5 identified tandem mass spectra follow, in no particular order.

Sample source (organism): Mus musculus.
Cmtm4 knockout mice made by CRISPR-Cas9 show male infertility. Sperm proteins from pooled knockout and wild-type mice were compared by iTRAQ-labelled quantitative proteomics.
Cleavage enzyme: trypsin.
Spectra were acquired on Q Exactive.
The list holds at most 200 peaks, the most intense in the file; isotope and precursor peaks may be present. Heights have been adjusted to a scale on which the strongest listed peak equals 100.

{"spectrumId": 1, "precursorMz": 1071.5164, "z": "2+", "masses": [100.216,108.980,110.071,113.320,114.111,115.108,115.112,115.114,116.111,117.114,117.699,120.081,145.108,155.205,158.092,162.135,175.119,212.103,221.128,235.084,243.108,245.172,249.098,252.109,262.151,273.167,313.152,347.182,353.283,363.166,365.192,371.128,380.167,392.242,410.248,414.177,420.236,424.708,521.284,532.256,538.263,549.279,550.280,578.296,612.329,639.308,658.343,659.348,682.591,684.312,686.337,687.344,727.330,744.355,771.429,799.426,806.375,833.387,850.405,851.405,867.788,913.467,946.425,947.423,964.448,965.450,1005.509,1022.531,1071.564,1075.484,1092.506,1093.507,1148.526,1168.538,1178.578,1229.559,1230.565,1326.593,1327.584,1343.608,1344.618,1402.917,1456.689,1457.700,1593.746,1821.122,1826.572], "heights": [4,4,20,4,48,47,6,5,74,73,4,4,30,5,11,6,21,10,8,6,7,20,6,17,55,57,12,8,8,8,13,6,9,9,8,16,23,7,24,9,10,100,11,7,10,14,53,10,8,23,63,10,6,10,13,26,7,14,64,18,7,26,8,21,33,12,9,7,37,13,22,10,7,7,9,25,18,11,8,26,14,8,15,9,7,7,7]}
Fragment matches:
* 175.12 = y1 +R
* 262.15 = y2 +S
* 538.26 = y4 +FE
* 639.31 = y5 +T
* 850.41 = y7 +PN
* 964.45 = y8 +N
* 1092.51 = y9 +Q
* 1229.56 = y10 +H
* 1343.61 = y11 +N
* 1456.69 = y12 +L
* 1593.75 = y13 +H
* 273.17 = b1 +[iTRAQ4plex]-Q
* 420.24 = b2 +F
* 549.28 = b3 +E
* 686.34 = b4 +H
* 799.43 = b5 +L
* 913.47 = b6 +N
* 1178.58 = b8 +HQ
* 158.09 = y1-NH3
* 947.42 = y8-NH3
* 1075.48 = y9-NH3
* 1326.59 = y11-NH3
* 532.26 = b3-NH3
* 245.17 = a1
* 392.24 = a2
* 521.28 = a3
* 658.34 = a4
* 771.43 = a5
* 212.10 = int. NP
* 243.11 = int. QN
* 252.11 = int. NH
* 313.15 = int. PNT
* 363.17 = int. NTF
* 365.19 = int. HLN
* 380.17 = int. NHQ
* 414.18 = int. FEH
* 110.07 = H immonium
* 120.08 = F immonium
* 145.11 = cleaved tag
* 114.11 = reporter ion
* 115.11 = reporter ion
* 115.11 = reporter ion
* 115.11 = reporter ion
* 116.11 = reporter ion
* 117.11 = reporter ion
* 550.28 = b3 iso1
* 659.35 = a4 iso1
* 687.34 = b4 iso1
* 851.41 = y7 iso1
* 965.45 = y8 iso1
* 1093.51 = y9 iso1
* 1230.57 = y10 iso1
* 1344.62 = y11 iso1
* 1457.70 = y12 iso1
Proposed peptide: [iTRAQ4plex]-QFEHLNHQNPNTFESR
Reliability: 99%
Modifications: an iTRAQ 4-plex tag on the N-terminus; Precursor mass error: +1.0 ppm; Intensity explained: 82%; Backbone bonds with an ion: 13 of 15; Taxon: Mus musculus; Precursor neutral mass: 2141.018 Da

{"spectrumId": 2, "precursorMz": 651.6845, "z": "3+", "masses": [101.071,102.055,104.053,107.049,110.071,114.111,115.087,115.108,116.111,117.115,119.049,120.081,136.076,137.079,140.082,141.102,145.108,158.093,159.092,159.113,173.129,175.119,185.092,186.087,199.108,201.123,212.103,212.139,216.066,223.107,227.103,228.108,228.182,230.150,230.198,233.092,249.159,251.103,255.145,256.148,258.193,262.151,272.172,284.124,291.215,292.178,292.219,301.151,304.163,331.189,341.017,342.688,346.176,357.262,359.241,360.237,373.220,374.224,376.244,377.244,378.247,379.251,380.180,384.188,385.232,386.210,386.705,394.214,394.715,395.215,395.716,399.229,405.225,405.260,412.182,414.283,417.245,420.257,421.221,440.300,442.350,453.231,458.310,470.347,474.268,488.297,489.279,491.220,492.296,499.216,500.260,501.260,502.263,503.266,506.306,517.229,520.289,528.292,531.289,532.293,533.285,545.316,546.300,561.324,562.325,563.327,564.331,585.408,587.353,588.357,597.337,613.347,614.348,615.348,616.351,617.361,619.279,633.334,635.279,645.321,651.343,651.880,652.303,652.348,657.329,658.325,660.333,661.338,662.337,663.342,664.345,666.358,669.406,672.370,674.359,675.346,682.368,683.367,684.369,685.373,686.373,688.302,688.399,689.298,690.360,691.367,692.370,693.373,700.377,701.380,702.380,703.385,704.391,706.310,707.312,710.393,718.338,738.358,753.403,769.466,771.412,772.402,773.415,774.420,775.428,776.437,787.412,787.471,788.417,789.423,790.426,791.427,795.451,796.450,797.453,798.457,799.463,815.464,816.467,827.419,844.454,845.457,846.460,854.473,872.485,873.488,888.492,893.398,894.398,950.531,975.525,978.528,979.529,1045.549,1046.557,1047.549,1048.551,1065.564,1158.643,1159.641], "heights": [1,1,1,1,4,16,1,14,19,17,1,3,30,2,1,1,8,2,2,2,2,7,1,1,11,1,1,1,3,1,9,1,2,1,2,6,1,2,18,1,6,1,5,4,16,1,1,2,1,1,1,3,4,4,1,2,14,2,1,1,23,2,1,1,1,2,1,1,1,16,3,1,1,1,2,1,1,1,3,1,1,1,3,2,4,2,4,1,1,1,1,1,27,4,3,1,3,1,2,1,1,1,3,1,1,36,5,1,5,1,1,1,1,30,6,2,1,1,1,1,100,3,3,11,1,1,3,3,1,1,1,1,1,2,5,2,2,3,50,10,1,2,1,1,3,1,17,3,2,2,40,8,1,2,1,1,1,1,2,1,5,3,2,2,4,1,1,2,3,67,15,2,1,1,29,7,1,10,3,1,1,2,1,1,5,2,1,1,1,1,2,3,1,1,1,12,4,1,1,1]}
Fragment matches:
* 291.22 = y1 +K[iTRAQ4plex]
* 378.25 = y2 +S
* 506.31 = y3 +Q
* 563.33 = y4 +G
* 692.37 = y5 +E
* 789.42 = y6 +P
* 395.22 = y6^2+
* 888.49 = y7 +V
* 975.53 = y8 +S
* 258.19 = b1 +[iTRAQ4plex]-I
* 373.22 = b2 +D
* 502.26 = b3 +E
* 615.35 = b4 +L
* 702.38 = b5 +S
* 815.46 = b6 +L
* 978.53 = b7 +Y
* 1065.56 = b8 +S
* 360.24 = y2-H2O
* 488.30 = y3-H2O
* 489.28 = y3-NH3
* 545.32 = y4-H2O
* 546.30 = y4-NH3
* 674.36 = y5-H2O
* 675.35 = y5-NH3
* 771.41 = y6-H2O
* 772.40 = y6-NH3
* 386.21 = y6-H2O^2+
* 386.71 = y6-NH3^2+
* 661.34 = y11-NH3^2+
* 597.34 = b4-H2O
* 684.37 = b5-H2O
* 797.45 = b6-H2O
* 1047.55 = b8-H2O
* 230.20 = a1
* 474.27 = a3
* 587.35 = a4
* 787.47 = a6
* 950.53 = a7
* 158.09 = int. GQ-CO
* 173.13 = int. LS-CO
* 186.09 = int. GQ
* 199.11 = int. PE-CO
* 201.12 = int. LS
* 223.11 = int. YS-CO
* 227.10 = int. PE
* 233.09 = int. YS-H2O
* 251.10 = int. YS
* 284.12 = int. PEG
* 412.18 = int. PEGQ
* 499.22 = int. PEGQS
* 101.07 = Q immonium
* 102.06 = E immonium
* 136.08 = Y immonium
* 145.11 = cleaved tag
* 114.11 = reporter ion
* 115.11 = reporter ion
* 116.11 = reporter ion
* 117.12 = reporter ion
* 137.08 = Y immonium iso1
* 228.11 = int. PE iso1
* 292.22 = y1 iso1
* 374.22 = b2 iso1
* 379.25 = y2 iso1
* 395.72 = y6^2+ iso1
* 503.27 = b3 iso1
* 564.33 = y4 iso1
* 588.36 = a4 iso1
* 616.35 = b4 iso1
* 685.37 = b5-H2O iso1
* 686.37 = b5-H2O iso2
* 693.37 = y5 iso1
* 703.39 = b5 iso1
* 704.39 = b5 iso2
* 790.43 = y6 iso1
* 791.43 = y6 iso2
* 798.46 = b6-H2O iso1
* 799.46 = b6-H2O iso2
* 816.47 = b6 iso1
* 979.53 = b7 iso1
* 1048.55 = b8-H2O iso1
Proposed peptide: [iTRAQ4plex]-IDELSLYSVPEGQSK[iTRAQ4plex]
Reliability: 99%
Modifications: an iTRAQ 4-plex tag on the N-terminus and an iTRAQ 4-plex tag on K15; Precursor mass error: -1.5 ppm; Intensity explained: 69%; Backbone bonds with an ion: 14 of 14; Taxon: Mus musculus; Precursor neutral mass: 1952.032 Da

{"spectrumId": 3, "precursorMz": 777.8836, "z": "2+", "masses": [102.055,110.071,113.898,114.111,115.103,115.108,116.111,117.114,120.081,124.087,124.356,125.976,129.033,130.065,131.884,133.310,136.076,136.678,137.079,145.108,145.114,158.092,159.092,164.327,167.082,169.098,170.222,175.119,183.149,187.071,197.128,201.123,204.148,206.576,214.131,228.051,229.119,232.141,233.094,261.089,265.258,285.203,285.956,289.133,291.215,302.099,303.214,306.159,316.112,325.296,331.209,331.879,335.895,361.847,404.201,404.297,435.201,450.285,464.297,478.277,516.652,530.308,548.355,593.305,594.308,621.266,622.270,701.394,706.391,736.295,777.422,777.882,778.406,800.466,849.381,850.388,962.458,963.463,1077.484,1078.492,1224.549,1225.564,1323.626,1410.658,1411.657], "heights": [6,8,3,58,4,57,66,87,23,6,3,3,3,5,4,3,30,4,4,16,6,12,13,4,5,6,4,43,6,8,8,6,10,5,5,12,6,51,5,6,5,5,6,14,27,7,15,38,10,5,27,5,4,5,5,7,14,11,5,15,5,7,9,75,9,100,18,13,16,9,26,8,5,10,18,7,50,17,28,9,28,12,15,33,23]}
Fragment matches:
* 175.12 = y1 +R
* 306.16 = y2 +M
* 435.20 = y3 +E
* 621.27 = y5 +GE
* 736.30 = y6 +D
* 849.38 = y7 +L
* 962.46 = y8 +I
* 1077.48 = y9 +D
* 1224.55 = y10 +F
* 1323.63 = y11 +V
* 232.14 = b1 +[iTRAQ4plex]-S
* 331.21 = b2 +V
* 478.28 = b3 +F
* 593.31 = b4 +D
* 706.39 = b5 +I
* 158.09 = y1-NH3
* 289.13 = y2-NH3
* 204.15 = a1
* 303.21 = a2
* 450.29 = a3
* 777.88 = parent^2+
* 187.07 = int. GE
* 201.12 = int. DI-CO
* 229.12 = int. DI
* 233.09 = int. EM-CO
* 261.09 = int. EM
* 302.10 = int. DGE
* 316.11 = int. GEE
* 102.06 = E immonium
* 120.08 = F immonium
* 145.11 = cleaved tag
* 114.11 = reporter ion
* 115.10 = reporter ion
* 115.11 = reporter ion
* 116.11 = reporter ion
* 117.11 = reporter ion
* 594.31 = b4 iso1
* 622.27 = y5 iso1
* 850.39 = y7 iso1
* 963.46 = y8 iso1
* 1078.49 = y9 iso1
Proposed peptide: [iTRAQ4plex]-SVFDILDGEEMR
Reliability: 99%
Modifications: an iTRAQ 4-plex tag on the N-terminus; Precursor mass error: +0.6 ppm; Intensity explained: 73%; Backbone bonds with an ion: 10 of 11; Precursor neutral mass: 1553.753 Da

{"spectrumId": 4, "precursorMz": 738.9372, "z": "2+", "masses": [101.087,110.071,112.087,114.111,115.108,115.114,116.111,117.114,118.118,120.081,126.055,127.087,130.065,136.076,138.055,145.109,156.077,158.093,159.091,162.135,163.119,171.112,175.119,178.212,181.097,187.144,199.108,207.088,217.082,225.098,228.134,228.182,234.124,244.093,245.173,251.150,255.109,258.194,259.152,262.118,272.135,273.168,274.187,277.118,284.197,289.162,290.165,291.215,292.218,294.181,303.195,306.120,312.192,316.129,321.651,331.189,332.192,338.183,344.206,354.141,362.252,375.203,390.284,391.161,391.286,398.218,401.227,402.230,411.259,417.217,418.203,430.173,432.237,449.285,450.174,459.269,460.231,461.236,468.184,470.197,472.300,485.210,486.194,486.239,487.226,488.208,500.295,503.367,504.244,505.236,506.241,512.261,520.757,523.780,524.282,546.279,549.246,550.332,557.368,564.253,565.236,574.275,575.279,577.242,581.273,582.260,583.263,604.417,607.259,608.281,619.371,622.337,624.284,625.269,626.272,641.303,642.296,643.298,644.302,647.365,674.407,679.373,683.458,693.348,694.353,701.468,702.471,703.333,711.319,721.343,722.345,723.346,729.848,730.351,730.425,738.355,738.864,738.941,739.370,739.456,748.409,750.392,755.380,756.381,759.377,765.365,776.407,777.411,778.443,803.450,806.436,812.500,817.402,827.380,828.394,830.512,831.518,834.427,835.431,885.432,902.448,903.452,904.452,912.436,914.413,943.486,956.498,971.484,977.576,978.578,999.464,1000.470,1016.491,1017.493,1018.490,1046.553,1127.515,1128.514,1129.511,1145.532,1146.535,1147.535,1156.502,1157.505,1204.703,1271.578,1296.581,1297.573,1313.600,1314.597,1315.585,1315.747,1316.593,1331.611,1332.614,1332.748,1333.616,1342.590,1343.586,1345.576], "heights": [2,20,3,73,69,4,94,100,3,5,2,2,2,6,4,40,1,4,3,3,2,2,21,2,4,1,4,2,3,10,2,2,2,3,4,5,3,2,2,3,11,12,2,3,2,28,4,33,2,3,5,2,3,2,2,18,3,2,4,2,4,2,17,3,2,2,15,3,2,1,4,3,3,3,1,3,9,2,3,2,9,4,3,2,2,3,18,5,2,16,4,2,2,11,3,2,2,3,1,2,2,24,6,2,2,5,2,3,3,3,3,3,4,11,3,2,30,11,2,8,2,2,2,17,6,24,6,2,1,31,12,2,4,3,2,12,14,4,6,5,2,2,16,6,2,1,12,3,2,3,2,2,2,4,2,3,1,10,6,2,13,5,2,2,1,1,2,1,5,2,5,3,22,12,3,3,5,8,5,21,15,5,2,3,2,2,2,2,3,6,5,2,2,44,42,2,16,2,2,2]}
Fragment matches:
* 291.22 = y1 +K[iTRAQ4plex]
* 390.28 = y2 +V
* 503.37 = y3 +I
* 604.42 = y4 +T
* 701.47 = y5 +P
* 830.51 = y6 +E
* 977.58 = y7 +F
* 1204.70 = y10 +AGV
* 273.17 = b1 +[iTRAQ4plex]-Q
* 344.21 = b2 +A
* 401.23 = b3 +G
* 500.30 = b4 +V
* 647.37 = b5 +F
* 776.41 = b6 +E
* 274.19 = y1-NH3
* 683.46 = y5-H2O
* 812.50 = y6-H2O
* 759.38 = b6-NH3
* 956.50 = b8-H2O
* 245.17 = a1
* 472.30 = a4
* 619.37 = a5
* 748.41 = a6
* 730.43 = parent-NH3^2+
* 738.94 = parent^2+
* 228.13 = int. AGV
* 294.18 = int. PTI-H2O
* 312.19 = int. PTI
* 375.20 = int. AGVF
* 411.26 = int. PTIV
* 120.08 = F immonium
* 145.11 = cleaved tag
* 114.11 = reporter ion
* 115.11 = reporter ion
* 115.11 = reporter ion
* 116.11 = reporter ion
* 117.11 = reporter ion
* 118.12 = reporter ion iso1
* 292.22 = y1 iso1
* 391.29 = y2 iso1
* 402.23 = b3 iso1
* 702.47 = y5 iso1
* 777.41 = b6 iso1
* 831.52 = y6 iso1
* 978.58 = y7 iso1
Proposed peptide: [iTRAQ4plex]-QAGVFEPTIVK[iTRAQ4plex]
Reliability: 99%
Modifications: an iTRAQ 4-plex tag on the N-terminus and an iTRAQ 4-plex tag on K11; Precursor mass error: +0.5 ppm; Intensity explained: 41%; Backbone bonds with an ion: 10 of 10; Taxon: Mus musculus; Precursor neutral mass: 1475.860 Da

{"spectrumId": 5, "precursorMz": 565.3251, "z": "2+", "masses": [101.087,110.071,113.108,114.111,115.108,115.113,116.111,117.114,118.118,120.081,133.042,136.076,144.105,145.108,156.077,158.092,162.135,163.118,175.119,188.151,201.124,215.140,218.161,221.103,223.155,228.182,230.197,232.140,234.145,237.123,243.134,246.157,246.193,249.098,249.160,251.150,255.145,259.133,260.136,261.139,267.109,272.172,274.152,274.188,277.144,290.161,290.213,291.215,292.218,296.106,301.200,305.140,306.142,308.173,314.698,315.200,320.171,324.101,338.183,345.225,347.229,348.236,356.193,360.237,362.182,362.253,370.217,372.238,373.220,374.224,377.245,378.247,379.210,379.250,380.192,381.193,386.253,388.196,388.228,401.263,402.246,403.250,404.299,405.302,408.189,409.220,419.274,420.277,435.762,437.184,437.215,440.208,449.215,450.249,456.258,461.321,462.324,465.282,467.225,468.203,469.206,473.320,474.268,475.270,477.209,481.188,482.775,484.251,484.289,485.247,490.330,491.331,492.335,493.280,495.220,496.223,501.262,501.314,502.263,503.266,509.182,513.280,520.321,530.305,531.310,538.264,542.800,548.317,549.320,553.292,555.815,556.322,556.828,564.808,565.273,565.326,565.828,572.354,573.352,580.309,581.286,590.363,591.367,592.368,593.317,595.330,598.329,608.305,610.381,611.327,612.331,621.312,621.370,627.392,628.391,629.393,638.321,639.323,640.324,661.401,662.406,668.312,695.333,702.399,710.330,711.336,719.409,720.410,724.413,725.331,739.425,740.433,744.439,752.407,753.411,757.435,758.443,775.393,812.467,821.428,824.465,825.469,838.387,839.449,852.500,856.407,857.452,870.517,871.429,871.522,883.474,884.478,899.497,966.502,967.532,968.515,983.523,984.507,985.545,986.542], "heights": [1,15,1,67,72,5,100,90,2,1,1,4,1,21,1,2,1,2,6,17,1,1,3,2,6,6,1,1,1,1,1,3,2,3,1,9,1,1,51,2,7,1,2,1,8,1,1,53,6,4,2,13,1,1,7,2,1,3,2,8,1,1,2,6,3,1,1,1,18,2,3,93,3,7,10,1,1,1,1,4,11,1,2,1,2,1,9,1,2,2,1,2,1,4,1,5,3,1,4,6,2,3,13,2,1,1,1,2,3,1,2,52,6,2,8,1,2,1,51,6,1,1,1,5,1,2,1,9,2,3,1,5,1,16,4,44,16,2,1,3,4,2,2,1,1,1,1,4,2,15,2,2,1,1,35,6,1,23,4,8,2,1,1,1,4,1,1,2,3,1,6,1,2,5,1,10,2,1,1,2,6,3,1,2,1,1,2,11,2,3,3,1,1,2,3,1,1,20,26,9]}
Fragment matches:
* 291.22 = y1 +K[iTRAQ4plex]
* 378.25 = y2 +S
* 491.33 = y3 +L
* 628.39 = y4 +H
* 314.70 = y4^2+
* 757.44 = y5 +E
* 870.52 = y6 +L
* 435.76 = y6^2+
* 260.14 = b1 +[iTRAQ4plex]-D
* 373.22 = b2 +L
* 502.26 = b3 +E
* 639.32 = b4 +H
* 752.41 = b5 +L
* 274.19 = y1-NH3
* 360.24 = y2-H2O
* 473.32 = y3-H2O
* 610.38 = y4-H2O
* 739.43 = y5-H2O
* 370.22 = y5-H2O^2+
* 852.50 = y6-H2O
* 484.25 = b3-H2O
* 621.31 = b4-H2O
* 821.43 = b6-H2O
* 232.14 = a1
* 345.23 = a2
* 474.27 = a3
* 611.33 = a4
* 724.41 = a5
* 556.32 = parent-H2O^2+
* 565.33 = parent^2+
* 201.12 = int. LS
* 215.14 = int. LE-CO
* 223.16 = int. HL-CO
* 243.13 = int. LE
* 249.10 = int. EH-H2O
* 251.15 = int. HL
* 267.11 = int. EH
* 320.17 = int. HLS-H2O
* 338.18 = int. HLS
* 362.18 = int. LEH-H2O
* 380.19 = int. LEH
* 467.23 = int. EHLS
* 493.28 = int. LEHL
* 110.07 = H immonium
* 145.11 = cleaved tag
* 114.11 = reporter ion
* 115.11 = reporter ion
* 115.11 = reporter ion
* 116.11 = reporter ion
* 117.11 = reporter ion
* 118.12 = reporter ion iso1
* 261.14 = b1 iso1
* 292.22 = y1 iso1
* 315.20 = y4^2+ iso1
* 374.22 = b2 iso1
* 379.25 = y2 iso1
* 381.19 = int. LEH iso1
* 475.27 = a3 iso1
* 492.34 = y3 iso1
* 503.27 = b3 iso1
* 556.83 = parent-H2O^2+ iso1
* 565.83 = parent^2+ iso1
* 612.33 = a4 iso1
* 629.39 = y4 iso1
* 640.32 = b4 iso1
* 740.43 = y5-H2O iso1
* 753.41 = b5 iso1
* 758.44 = y5 iso1
* 871.52 = y6 iso1
Proposed peptide: [iTRAQ4plex]-DLEHLSK[iTRAQ4plex]
Reliability: 99%
Modifications: an iTRAQ 4-plex tag on the N-terminus and an iTRAQ 4-plex tag on K7; Precursor mass error: -2.3 ppm; Intensity explained: 73%; Backbone bonds with an ion: 6 of 6; Taxon: Mus musculus; Precursor neutral mass: 1128.636 Da